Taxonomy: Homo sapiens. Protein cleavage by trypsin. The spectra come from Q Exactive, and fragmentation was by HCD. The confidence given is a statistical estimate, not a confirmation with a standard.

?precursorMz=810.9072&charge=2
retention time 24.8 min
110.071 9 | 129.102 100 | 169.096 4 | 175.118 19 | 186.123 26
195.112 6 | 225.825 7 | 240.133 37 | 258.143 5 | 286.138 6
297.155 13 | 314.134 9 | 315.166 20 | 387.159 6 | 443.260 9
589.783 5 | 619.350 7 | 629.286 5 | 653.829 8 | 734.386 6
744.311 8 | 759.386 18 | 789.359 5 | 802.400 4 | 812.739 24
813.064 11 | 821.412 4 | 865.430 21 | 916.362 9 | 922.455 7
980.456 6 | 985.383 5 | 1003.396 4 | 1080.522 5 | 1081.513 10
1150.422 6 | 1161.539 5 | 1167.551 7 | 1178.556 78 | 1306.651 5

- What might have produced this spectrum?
  GKEKPTDMQNFGLR
Reliability: 99%

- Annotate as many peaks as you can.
  169.096 b(2)-NH3, 175.118 y(1), 186.123 b(2), 240.133 int(KE-H2O), 258.143 int(KE), 297.155 b(3)-H2O, 314.134 int(PTD), 315.166 b(3), 443.260 b(4), 589.783 y(10)++, 653.829 y(11)++, 734.386 y(6), 802.400 prec-NH3++, 865.430 y(7), 980.456 y(8), 1081.513 y(9), 1161.539 y(10)-NH3, 1178.556 y(10), 1306.651 y(11)

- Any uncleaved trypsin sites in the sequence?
  The missed-cleavage count is 1, with no cut after K2.

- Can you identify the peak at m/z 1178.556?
  Ion y(10) is the peak at m/z 1178.556: the last 10 residues (PTDMQNFGLR), charge 1+.

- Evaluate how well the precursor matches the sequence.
  Expected m/z 810.9118; deviation -5.6 ppm.